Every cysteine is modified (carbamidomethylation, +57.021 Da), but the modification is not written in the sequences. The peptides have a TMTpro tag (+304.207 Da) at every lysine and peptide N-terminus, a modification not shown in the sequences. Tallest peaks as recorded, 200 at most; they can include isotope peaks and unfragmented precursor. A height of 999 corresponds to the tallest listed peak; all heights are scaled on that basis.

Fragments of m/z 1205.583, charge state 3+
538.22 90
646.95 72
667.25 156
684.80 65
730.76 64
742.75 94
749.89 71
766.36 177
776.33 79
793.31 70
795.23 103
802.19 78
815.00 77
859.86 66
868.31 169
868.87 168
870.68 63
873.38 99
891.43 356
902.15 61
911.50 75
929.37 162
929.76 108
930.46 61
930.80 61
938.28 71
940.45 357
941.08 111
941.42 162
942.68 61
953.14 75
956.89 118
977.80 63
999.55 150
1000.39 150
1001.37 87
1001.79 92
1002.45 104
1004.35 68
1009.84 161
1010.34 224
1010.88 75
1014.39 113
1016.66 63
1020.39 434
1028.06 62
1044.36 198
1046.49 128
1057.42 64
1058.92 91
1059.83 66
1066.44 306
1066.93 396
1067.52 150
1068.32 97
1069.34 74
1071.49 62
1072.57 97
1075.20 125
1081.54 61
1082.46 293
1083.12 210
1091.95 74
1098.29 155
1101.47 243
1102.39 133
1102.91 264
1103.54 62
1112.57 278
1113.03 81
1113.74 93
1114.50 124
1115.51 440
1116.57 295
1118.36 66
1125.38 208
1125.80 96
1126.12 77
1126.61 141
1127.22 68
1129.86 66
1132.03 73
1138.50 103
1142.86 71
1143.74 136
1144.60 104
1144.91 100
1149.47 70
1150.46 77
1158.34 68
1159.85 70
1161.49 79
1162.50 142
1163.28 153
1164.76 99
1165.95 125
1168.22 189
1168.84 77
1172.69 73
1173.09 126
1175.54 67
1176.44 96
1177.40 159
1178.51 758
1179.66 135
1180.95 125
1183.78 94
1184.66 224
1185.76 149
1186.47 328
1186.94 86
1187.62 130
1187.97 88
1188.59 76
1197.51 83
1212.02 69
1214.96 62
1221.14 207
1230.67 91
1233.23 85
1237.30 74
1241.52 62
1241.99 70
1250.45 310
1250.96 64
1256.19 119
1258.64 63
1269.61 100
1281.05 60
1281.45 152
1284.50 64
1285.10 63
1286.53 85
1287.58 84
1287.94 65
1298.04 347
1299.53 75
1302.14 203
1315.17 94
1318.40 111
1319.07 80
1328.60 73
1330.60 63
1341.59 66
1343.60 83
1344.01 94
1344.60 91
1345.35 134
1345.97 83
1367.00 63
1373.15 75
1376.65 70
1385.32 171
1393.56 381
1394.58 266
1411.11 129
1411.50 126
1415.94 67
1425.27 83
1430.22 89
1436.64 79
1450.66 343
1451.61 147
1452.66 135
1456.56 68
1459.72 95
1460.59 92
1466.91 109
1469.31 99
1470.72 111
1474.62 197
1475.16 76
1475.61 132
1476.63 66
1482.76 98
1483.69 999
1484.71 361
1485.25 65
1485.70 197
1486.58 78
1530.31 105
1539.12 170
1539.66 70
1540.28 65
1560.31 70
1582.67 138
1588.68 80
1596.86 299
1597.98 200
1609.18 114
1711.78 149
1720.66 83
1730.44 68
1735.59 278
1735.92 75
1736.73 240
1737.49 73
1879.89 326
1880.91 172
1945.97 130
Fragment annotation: y2 +SK at 538.22, y3 +E at 667.25, y4 +V at 766.36, y5 +Y at 929.37, y6 +D at 1044.36, y7 +A at 1115.51, y8 +A at 1186.47, y9 +L at 1299.53, y11 +PS at 1483.69, y12 +L at 1596.86, y13 +D at 1711.78, y15 +PA at 1879.89, y15²⁺ at 940.45, y16²⁺ +M(+15.99) at 1014.39, b5 at 873.38, b6 +E at 1002.45, b7 +V at 1101.47, b9 +EN at 1344.60, b11 +DE at 1588.68, b12 +M(+15.99) at 1735.59, b12²⁺ at 868.31, b15²⁺ +PAD at 1009.84, b16²⁺ +L at 1066.93, b19²⁺ +PSL at 1214.96, b20²⁺ +A at 1250.45, b22²⁺ +AD at 1343.60, b23²⁺ +Y at 1425.27, b24²⁺ +V at 1474.62, b25²⁺ +E at 1539.12, b26²⁺ +S at 1582.67, y5-H2O at 911.50, y21-H2O²⁺ at 1298.04, b7 M+1 at 1102.39, y7 M+1 at 1116.57, y11 M+1 at 1484.71, y12 M+1 at 1597.98, y15 M+1 at 1880.91
Candidates, best first:
- SHCLAEVENDEM(+15.99)PADLPSLAADYVESK, probability 99%
PTMs: oxidation on M12
Calculated mass: 3613.7413 Da
Bonds covered: 18 of 26
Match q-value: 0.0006
Neutral mass: 3613.727 Da

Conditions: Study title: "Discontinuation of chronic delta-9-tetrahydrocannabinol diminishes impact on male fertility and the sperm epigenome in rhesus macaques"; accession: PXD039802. In terms of species, the sample is from Macaca mulatta. Sample details: run type: fraction series; material: seminal fluid; mixed conditions: pre-THC, moderate THC, heavy THC and post-discontinuation samples plus pooled reference. The proteins were cleaved with trypsin. The data come from Orbitrap Fusion. Fragment tolerance: 0.5 m/z.